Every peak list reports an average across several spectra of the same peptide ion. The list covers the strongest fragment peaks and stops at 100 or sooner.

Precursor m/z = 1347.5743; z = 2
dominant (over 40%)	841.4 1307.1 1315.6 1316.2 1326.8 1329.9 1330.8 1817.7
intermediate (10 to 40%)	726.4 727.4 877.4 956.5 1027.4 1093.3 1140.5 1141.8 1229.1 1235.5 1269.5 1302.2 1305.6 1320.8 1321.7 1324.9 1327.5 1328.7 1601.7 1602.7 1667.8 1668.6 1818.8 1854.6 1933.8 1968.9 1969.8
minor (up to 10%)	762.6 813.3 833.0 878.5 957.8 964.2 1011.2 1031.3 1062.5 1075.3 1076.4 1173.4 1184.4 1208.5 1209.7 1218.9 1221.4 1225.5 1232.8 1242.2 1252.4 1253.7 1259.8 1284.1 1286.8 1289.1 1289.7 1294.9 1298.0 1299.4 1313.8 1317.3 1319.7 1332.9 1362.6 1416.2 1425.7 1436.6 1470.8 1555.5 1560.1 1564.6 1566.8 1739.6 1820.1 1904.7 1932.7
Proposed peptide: GHQYEM[+15.9949]DSEFQGELADDLAGFYR (near certain)
Mods: oxidation on M6
Calculated monoisotopic mass: 2693.1340 Da
Intensity explained: 39%
Source protein: Aminopeptidase N (Anpep, P15684)
Species: Rattus norvegicus
Residues the ladder does not order: G1-M6, F10-Q11, L18-R23
Peak identities:
- 726.4: y6
- 727.4: y6 isotope
- 841.4: y7
- 877.4: b7
- 878.5: b7 isotope
- 956.5: y8
- 964.2: b8
- 1027.4: y9
- 1075.3: b9-H2O
- 1076.4: b9-NH3
- 1093.3: b9
- 1140.5: y10
- 1269.5: y11
- 1326.8: y12
- 1425.7: b12
- 1436.6: y13-H2O
- 1601.7: y14
- 1602.7: y14 isotope
- 1667.8: b14
- 1817.7: y16
- 1818.8: y16 isotope
- 1932.7: y17
- 1933.8: y17 isotope
- 1968.9: b17
- 1969.8: b17 isotope

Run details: The sample comes from Rattus norvegicus. Fragmentation | CID. MS2 resolution: low (0.5 m/z tolerance).